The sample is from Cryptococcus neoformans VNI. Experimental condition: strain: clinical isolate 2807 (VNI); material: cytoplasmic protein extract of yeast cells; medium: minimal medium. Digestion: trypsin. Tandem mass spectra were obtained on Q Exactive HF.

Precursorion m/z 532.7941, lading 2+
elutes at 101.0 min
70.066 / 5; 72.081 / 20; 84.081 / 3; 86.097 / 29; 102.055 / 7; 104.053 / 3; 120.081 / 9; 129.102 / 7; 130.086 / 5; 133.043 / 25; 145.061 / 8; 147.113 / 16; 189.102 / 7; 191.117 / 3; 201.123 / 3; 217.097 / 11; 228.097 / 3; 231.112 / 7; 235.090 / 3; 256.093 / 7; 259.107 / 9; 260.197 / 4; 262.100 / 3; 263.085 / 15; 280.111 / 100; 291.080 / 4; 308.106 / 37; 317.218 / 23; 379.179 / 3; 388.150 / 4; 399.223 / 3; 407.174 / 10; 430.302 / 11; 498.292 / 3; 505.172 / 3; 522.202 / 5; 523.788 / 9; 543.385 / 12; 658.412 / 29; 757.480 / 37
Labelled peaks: 147.113 [y1]; 260.197 [y2]; 317.218 [y3]; 430.302 [y4]; 543.385 [y5]; 658.412 [y6]; 757.480 [y7]; 308.106 [b2]; 407.174 [b3]; 522.202 [b4]; 129.102 [y1-H2O]; 130.086 [y1-NH3]; 133.043 [a1]; 280.111 [a2]; 379.179 [a3]; 523.788 [precursor-H2O^2]; 399.223 [int. DIIG]; 72.081 [imm(V)]; 84.081 [imm(K-NH3)]; 86.097 [imm(L/I)]; 120.081 [imm(F)]
Rank 1: C[+57.0215]FVDIIGLK, probability 99%
PTMs: carbamidomethylation on C1; Formula: C49H81N11O13S; Calculated mass: 1063.5736 Da; Precursor mass error: +0.0 ppm; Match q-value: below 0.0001; Source protein: Uricase (CNAG_04307, J9VS03); Precursor neutral mass: 1063.574 Da